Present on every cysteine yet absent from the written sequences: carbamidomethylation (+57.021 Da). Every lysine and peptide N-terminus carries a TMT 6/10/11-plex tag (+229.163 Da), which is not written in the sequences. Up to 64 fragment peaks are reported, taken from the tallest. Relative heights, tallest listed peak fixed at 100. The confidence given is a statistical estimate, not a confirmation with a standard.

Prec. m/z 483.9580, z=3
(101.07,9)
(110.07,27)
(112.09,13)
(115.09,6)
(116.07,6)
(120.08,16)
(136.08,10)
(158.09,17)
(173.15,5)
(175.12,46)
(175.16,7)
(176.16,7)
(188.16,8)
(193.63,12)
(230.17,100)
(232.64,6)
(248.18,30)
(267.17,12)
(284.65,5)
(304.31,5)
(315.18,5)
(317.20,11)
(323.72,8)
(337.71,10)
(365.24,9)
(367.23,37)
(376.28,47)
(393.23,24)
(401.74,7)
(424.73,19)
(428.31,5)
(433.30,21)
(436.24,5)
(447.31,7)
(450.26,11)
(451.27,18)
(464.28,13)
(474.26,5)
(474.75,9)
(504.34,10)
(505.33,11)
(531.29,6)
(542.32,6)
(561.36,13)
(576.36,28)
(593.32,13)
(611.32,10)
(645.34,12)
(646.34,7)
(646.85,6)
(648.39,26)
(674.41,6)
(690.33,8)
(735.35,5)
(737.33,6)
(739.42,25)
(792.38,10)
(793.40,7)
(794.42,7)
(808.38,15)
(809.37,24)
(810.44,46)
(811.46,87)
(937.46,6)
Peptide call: HPPLQSGAGK, 99%
Molecular formula: C59[13C]8H110N16[15N]2O17
Matched intensity: 36%
Bonds covered: 8 of 9
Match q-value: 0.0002
Source protein: Uridine diphosphate glucose pyrophosphatase NUDT22 (Nudt22, Q6P9U1)
Residues the ladder does not order: P3-L4
Identified fragments:
(101.07,9) (imm(Q))
(110.07,27) (imm(H))
(112.09,13) (n/a)
(115.09,6) (n/a)
(116.07,6) (n/a)
(120.08,16) (n/a)
(136.08,10) (n/a)
(158.09,17) (n/a)
(173.15,5) (n/a)
(175.12,46) (n/a)
(175.16,7) (n/a)
(176.16,7) (n/a)
(188.16,8) (n/a)
(193.63,12) (n/a)
(230.17,100) (whole tag)
(232.64,6) (b2++)
(248.18,30) (n/a)
(267.17,12) (n/a)
(284.65,5) (n/a)
(304.31,5) (n/a)
(315.18,5) (n/a)
(317.20,11) (n/a)
(323.72,8) (n/a)
(337.71,10) (b4++)
(365.24,9) (n/a)
(367.23,37) (b1)
(376.28,47) (y1)
(393.23,24) (b5-NH3++)
(401.74,7) (b5++)
(424.73,19) (n/a)
(428.31,5) (n/a)
(433.30,21) (y2)
(436.24,5) (n/a)
(447.31,7) (n/a)
(450.26,11) (n/a)
(451.27,18) (n/a)
(464.28,13) (b2)
(474.26,5) (n/a)
(474.75,9) (n/a)
(504.34,10) (y3)
(505.33,11) (n/a)
(531.29,6) (n/a)
(542.32,6) (y9++)
(561.36,13) (y4)
(576.36,28) (n/a)
(593.32,13) (n/a)
(611.32,10) (n/a)
(645.34,12) (n/a)
(646.34,7) (n/a)
(646.85,6) (n/a)
(648.39,26) (y5)
(674.41,6) (b4)
(690.33,8) (n/a)
(735.35,5) (n/a)
(737.33,6) (n/a)
(739.42,25) (n/a)
(792.38,10) (n/a)
(793.40,7) (n/a)
(794.42,7) (n/a)
(808.38,15) (n/a)
(809.37,24) (n/a)
(810.44,46) (n/a)
(811.46,87) (n/a)
(937.46,6) (n/a)

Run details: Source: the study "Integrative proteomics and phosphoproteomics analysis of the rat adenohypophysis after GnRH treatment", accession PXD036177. Organism(s): Rattus norvegicus. Experimental condition: material: adenohypophysis; multiplexed conditions: negative control and GnRH (gonadorelin) treated. The proteins had been digested by trypsin. The instrument was Q Exactive HF, and the fragmentation method was HCD.